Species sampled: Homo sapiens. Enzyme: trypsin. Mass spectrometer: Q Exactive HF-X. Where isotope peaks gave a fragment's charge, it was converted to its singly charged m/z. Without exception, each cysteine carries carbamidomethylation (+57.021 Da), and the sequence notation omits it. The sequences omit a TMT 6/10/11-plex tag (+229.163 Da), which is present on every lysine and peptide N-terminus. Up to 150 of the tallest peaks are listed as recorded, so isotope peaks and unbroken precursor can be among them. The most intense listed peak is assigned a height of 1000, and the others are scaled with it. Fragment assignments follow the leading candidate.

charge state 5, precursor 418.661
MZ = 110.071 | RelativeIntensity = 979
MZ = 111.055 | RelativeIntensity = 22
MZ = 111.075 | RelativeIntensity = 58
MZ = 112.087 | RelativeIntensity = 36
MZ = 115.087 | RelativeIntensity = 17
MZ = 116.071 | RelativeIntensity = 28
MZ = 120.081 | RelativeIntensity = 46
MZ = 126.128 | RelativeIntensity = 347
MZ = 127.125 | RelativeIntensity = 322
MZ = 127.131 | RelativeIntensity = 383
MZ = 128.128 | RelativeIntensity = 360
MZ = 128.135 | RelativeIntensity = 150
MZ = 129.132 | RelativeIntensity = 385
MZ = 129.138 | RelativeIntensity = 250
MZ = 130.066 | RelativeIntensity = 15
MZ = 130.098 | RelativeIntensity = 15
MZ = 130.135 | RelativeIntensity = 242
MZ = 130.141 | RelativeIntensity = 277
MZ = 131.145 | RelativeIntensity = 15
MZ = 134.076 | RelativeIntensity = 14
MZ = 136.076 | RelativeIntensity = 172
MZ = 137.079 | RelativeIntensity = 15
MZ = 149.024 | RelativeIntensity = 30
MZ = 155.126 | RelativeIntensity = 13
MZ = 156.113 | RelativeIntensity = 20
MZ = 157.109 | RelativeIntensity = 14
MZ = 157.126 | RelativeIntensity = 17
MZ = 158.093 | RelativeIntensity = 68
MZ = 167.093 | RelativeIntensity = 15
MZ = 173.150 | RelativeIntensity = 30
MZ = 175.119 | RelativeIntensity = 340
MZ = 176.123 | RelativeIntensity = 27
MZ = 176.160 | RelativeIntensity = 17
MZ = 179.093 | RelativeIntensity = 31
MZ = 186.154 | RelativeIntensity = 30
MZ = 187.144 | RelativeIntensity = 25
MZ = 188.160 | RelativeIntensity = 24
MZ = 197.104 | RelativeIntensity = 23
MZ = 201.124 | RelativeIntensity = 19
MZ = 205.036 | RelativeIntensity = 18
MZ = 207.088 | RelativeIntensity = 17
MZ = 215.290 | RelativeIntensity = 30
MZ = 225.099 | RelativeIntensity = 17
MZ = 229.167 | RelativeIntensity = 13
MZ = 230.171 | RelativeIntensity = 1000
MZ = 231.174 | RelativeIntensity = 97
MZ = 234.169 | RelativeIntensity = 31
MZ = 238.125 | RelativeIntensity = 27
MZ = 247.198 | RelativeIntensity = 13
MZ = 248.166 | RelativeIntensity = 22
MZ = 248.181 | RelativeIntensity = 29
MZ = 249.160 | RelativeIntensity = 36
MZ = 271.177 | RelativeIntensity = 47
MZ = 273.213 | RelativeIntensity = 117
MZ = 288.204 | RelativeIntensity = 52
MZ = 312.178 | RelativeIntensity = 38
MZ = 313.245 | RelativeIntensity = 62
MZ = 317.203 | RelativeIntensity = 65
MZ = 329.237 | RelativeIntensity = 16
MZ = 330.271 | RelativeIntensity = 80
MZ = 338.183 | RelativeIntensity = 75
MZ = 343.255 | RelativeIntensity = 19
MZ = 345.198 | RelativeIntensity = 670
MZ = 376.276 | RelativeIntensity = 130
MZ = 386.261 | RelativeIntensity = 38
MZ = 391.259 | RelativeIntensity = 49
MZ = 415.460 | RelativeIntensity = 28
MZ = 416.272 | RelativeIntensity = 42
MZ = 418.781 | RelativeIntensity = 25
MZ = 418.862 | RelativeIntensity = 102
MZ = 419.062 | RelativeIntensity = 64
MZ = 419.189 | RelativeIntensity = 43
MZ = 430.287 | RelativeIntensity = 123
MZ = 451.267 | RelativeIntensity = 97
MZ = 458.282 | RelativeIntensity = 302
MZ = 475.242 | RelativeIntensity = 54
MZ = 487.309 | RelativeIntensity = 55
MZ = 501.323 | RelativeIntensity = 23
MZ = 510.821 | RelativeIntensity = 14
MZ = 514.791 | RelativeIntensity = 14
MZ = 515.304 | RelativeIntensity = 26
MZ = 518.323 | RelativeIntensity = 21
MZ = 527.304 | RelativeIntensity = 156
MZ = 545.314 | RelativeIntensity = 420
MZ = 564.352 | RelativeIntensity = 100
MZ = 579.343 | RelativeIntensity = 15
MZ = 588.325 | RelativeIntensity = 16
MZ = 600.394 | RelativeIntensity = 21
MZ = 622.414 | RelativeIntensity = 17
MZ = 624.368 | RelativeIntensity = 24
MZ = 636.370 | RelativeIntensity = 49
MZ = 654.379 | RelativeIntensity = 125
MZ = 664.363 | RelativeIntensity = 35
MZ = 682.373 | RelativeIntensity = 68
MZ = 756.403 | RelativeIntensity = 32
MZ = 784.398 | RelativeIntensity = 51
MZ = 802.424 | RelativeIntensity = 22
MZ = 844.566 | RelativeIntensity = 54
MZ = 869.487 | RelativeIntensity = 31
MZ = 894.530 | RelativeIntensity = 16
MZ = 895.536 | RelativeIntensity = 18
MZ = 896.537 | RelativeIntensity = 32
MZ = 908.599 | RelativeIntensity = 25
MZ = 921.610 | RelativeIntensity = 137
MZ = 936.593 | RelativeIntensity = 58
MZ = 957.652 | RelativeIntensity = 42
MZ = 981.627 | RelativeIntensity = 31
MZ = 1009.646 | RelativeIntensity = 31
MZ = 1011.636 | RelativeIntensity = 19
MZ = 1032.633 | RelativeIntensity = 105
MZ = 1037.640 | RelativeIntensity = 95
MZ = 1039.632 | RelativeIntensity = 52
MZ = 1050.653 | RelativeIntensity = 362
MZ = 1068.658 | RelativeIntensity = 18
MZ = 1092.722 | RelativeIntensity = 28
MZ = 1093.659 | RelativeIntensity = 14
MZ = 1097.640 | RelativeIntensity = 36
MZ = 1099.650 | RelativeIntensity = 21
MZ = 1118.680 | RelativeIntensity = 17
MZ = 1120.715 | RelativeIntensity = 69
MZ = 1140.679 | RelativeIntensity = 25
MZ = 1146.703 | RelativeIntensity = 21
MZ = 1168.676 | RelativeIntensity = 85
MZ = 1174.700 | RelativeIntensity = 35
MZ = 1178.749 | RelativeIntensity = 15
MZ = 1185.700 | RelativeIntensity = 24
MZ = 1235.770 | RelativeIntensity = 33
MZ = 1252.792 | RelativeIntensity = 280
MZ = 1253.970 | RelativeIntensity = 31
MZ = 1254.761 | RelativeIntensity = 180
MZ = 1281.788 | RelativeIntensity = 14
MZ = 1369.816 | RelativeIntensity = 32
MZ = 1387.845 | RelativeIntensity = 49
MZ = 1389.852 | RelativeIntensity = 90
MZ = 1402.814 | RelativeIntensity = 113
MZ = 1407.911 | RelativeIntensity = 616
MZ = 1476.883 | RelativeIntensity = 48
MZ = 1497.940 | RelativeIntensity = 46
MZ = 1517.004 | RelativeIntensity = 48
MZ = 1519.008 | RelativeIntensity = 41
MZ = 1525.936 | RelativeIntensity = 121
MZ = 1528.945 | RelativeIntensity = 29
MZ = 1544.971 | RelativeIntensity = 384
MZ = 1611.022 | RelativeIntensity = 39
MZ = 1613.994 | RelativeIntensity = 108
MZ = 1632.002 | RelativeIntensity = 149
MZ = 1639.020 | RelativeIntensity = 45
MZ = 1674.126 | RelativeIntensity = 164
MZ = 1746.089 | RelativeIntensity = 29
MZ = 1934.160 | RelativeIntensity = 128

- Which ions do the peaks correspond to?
  175.119  y1+
288.204  y2+
451.267  y3+
564.352  y4+
921.610  y5+
1050.653  y6+
1407.911  y7+
1544.971  y8+
1632.002  y9+
345.198  b1+
458.282  b2+
545.314  b3+
682.373  b4+
1039.632  b5+
1168.676  b6+
1525.936  b7+
1639.020  b8+
157.109  y1-H2O+
158.093  y1-NH3+
271.177  y2-NH3+
1613.994  y9-H2O+
527.304  b3-H2O+
664.363  b4-H2O+
317.203  a1+
430.287  a2+
654.379  a4+
1011.636  a5+
1140.679  a6+
1497.940  a7+
1611.022  a8+
197.104  int SH-CO
201.124  int LS
207.088  int SH-H2O
225.099  int SH
338.183  int LSH
487.309  int KE
600.394  int EKL
624.368  int HKE
844.566  int KEK
957.652  int KEKL
981.627  int HKEK
110.071  imm(H)
112.087  imm(R-NH3)
136.076  imm(Y)
230.171  tag ion
126.128  reporter ion
127.125  reporter ion
127.131  reporter ion
128.128  reporter ion
128.135  reporter ion
129.132  reporter ion
129.138  reporter ion
130.135  reporter ion
130.141  reporter ion
131.145  reporter ion
111.075  imm(H) isotope
137.079  imm(Y) isotope
176.123  y1+ isotope
231.174  tag ion isotope

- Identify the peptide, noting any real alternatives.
  DLSHKEKLYLR
Conf.: almost certain, 99%
Competing matches: none

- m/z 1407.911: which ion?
  mz=1407.911; ion=y7+; description=the last 7 residues (KEKLYLR), charge 1+